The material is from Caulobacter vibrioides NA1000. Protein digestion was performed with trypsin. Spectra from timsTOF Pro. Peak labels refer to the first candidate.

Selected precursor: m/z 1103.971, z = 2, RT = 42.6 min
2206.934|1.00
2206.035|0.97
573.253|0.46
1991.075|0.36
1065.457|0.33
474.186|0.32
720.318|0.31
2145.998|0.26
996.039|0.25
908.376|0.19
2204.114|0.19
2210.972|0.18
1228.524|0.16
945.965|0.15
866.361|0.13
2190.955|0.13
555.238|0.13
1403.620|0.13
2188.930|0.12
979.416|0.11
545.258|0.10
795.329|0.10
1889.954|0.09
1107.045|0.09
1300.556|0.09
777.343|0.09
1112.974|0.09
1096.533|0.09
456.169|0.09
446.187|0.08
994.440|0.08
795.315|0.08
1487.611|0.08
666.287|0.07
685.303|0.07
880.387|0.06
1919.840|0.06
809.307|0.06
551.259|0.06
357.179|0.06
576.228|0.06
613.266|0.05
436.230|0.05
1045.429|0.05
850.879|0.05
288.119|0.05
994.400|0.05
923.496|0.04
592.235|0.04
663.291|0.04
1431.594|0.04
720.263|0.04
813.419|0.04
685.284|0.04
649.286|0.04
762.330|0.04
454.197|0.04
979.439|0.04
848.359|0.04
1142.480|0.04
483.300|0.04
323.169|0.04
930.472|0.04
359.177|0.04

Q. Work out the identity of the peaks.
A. 288.119 b(3) | 357.179 internal ADAV | 436.230 y(3) | 446.187 a(5) | 456.169 b(5)-H2O | 474.186 b(5) | 545.258 a(6) | 551.259 y(4) | 555.238 b(6)-H2O | 573.253 b(6) | 666.287 y(5) | 720.318 b(7) | 777.343 b(8) | 795.329 y(6) | 848.359 y(7)-H2O | 866.361 y(7) | 880.387 a(9) | 908.376 b(9) | 979.416 b(10) | 994.440 y(8) | 1065.457 y(9) | 1142.480 b(11) | 1228.524 y(10) | 1487.611 y(13) | 1919.840 y(17) | 2206.934 parent

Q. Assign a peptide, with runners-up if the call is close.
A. TDADAVFGMAYAQAEDDFNR, secure, 99%

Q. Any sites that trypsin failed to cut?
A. None present.

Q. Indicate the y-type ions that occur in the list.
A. y3, y4, y5, y6, y7, y8, y9, y10, y13 and y17.

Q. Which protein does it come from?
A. Chitooligosaccharide deacetylase (CCNA_01180, A0A0H3C7H9), residues 52 to 71.